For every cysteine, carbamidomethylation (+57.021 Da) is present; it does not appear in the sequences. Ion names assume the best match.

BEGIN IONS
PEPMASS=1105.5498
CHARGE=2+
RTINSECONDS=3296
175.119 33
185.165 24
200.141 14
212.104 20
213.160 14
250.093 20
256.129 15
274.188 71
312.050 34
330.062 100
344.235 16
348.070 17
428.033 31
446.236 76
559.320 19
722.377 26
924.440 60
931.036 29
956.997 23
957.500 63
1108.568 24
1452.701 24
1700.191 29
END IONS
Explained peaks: 446.236 y5; 559.320 y6; 722.377 y7; 924.440 y9; 1108.568 y11; 213.160 b2; 185.165 a2
Best candidate: VIGTATSESGAQAISDYLGANGK (very likely, 90%)
PTMs: none | Monoisotopic mass: 2209.0863 Da | Precursor mass error: -0.5 ppm | Share of listed intensity explained: 31% | Source protein: 3-oxoacyl-[acyl-carrier-protein] reductase (fabG, A6T7F3) | Location: 32-54 | Measured neutral mass: 2209.085 Da

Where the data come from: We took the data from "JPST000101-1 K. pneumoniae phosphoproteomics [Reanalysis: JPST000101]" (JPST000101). The specimen is from Klebsiella pneumoniae. Conditions of this sample: extract: phosphopeptide enrichment. Proteins were proteolysed with trypsin. Mass spectrometer used: TripleTOF 5600.